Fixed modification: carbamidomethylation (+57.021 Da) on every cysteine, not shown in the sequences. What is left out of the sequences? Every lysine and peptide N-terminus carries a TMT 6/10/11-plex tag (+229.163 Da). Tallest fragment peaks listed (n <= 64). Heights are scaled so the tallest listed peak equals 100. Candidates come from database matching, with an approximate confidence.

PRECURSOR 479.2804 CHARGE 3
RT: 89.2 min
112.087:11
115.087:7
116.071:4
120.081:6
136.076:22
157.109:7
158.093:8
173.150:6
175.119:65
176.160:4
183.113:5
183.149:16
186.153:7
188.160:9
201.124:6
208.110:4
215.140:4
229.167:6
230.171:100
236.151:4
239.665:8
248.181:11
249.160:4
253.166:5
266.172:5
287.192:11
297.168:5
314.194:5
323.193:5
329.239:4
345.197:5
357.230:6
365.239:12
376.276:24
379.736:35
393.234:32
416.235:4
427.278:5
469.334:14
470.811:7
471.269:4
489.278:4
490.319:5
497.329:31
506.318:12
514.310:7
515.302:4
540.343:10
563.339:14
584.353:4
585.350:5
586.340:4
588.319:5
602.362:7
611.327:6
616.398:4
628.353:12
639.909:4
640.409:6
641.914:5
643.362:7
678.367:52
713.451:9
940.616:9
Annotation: [(175.12, "y1 +R"), (266.17, "y4^2 +SLR"), (323.19, "y5^2 +N"), (379.74, "y6^2 +I"), (393.23, "b1 +Y"), (506.32, "b2 +I"), (563.34, "b3 +G"), (678.37, "b4 +D"), (157.11, "y1-H2O"), (158.09, "y1-NH3"), (314.19, "y2-NH3"), (427.28, "y3-NH3"), (514.31, "y4-NH3"), (628.35, "y5-NH3"), (365.24, "a1"), (471.27, "internal NSLR"), (112.09, "Imm-R-NH3"), (136.08, "Imm-Y"), (230.17, "whole tag")]
Interpretation: YIGDINSLRR, 0.99
Modified residues: only the fixed ones
Precursor mass error: +3.3 ppm
Cleavages seen: 7 of 9
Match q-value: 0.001
Stretches of unproven order: S7-R9

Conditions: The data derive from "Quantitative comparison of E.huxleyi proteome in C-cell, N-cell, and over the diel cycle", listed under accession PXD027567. Organism: Emiliania huxleyi. The enzyme used for digestion was trypsin. Instrument: Q Exactive HF (fragmentation by HCD).